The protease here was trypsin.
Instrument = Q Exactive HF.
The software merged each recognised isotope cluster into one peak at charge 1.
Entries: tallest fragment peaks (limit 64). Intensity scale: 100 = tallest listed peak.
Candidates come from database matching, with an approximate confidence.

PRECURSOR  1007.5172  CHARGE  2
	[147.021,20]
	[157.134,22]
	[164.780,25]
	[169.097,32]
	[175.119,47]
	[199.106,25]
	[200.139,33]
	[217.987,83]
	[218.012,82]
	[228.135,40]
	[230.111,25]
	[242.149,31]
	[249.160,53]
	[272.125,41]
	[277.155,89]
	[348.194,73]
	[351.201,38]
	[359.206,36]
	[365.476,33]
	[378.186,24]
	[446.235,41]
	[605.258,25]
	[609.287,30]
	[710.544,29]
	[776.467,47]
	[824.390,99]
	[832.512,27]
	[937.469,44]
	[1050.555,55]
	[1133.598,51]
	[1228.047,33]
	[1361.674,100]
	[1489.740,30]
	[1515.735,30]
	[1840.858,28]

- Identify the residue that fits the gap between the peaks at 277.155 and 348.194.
  Spacing 71.039 -> alanine (A), residue mass 71.037.

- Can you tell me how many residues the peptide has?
  Length: 17 residues.

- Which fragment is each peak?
  y(1) (175.119), y(3) (359.206), y(4) (446.235), y(5) (609.287), y(7) (824.390), y(8) (937.469), y(9) (1050.555), b(2) (277.155), b(3) (348.194), y(10)-CH4SO (1133.598), a(2) (249.160), internal-SPS (272.125)

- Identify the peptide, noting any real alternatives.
  YLALQDLM(ox)LLSQYSPSR (prob. 0.99)

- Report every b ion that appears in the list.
  b2 and b3.